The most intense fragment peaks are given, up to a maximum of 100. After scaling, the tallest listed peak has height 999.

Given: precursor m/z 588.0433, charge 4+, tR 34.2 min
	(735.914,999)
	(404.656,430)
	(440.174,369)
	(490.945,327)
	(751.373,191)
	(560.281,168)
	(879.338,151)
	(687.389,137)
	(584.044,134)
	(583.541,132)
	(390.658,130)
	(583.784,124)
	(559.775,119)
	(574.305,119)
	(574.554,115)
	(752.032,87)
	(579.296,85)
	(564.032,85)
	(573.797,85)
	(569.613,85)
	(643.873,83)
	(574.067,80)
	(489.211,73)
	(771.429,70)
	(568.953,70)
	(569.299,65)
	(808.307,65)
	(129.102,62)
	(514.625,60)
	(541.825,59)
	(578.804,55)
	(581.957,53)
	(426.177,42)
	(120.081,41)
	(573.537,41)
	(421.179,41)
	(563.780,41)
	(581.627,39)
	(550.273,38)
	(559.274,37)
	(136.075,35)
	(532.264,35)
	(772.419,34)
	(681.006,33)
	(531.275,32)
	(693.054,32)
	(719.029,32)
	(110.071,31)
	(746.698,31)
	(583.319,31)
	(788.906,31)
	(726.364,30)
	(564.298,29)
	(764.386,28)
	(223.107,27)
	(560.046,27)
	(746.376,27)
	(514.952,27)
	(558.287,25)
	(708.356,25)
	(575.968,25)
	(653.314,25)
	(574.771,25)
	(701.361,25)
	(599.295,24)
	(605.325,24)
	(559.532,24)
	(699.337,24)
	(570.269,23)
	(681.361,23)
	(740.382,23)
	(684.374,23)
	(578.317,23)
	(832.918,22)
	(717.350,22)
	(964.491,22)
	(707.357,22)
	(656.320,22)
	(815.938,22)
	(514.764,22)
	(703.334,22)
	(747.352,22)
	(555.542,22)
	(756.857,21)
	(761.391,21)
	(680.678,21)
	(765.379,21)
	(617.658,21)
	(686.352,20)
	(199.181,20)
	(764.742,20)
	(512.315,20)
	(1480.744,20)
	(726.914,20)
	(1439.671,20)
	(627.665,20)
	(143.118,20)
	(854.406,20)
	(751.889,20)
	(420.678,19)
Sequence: PPDC[Carbamidomethyl]SGGHAPSGFPALGLRTAQR
Confidence: good
Modified residues: carbamidomethylation on C4 | Calculated monoisotopic mass: 2348.1444 Da | Intensity explained: 52% | Bond coverage: 8 of 22
Assigned peaks: 110.07 -> immonium H, 120.08 -> immonium F, 404.66 -> b8++, 440.17 -> b9++, 490.95 -> y14+++, 514.63 -> y15+++, 541.83 -> y10++, 563.78 -> y22++++, 564.03 -> y22++++ isotope, 583.54 -> precursor-H2O++++, 583.78 -> precursor-NH3++++, 643.87 -> y12++, 680.68 -> y20+++, 687.39 -> y13++, 719.03 -> y21+++, 726.91 -> y14-H2O++, 735.91 -> y14++, 751.37 -> y22+++, 771.43 -> y15++, 808.31 -> b8, 879.34 -> b9

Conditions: Dissociation method: HCD. Sample: chemically synthesised peptides.